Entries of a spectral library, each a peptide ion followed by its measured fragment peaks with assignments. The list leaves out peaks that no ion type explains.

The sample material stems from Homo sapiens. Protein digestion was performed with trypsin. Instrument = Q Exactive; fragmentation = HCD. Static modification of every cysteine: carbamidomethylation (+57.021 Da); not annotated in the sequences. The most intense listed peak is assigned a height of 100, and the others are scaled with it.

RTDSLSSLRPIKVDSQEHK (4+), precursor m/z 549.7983
(129.102, 56) "y1-H2O" / (130.087, 15) "y1-NH3" / (147.113, 15) "y1" / (173.129, 29) "int(SL-CO)" / (201.123, 12) "int(SL)" / (217.082, 21) "int(TD)" / (266.162, 23) "y2-H2O" / (267.108, 12) "int(EH)" / (284.172, 30) "y2" / (373.183, 49) "b3" /
(460.216, 46) "b4" / (482.199, 10) "int(SQEH)" / (485.288, 25) "b13 3+" / (508.776, 24) "b9 2+" / (523.630, 51) "b14 3+" / (545.299, 19) "parent-H2O 4+" / (545.544, 32) "parent-NH3 4+" / (545.794, 24) "parent-NH3 4+ iso1" / (573.300, 23) "b5" / (610.292, 12) "y5-H2O" /
(613.847, 48) "b11 2+" / (628.304, 52) "y5" / (669.377, 17) "b12-NH3 2+" / (677.894, 100) "b12 2+" / (684.032, 13) "b18 3+" / (727.422, 10) "b13 2+" / (743.331, 31) "y6" / (784.942, 16) "b14 2+"
How sure: very high, 99%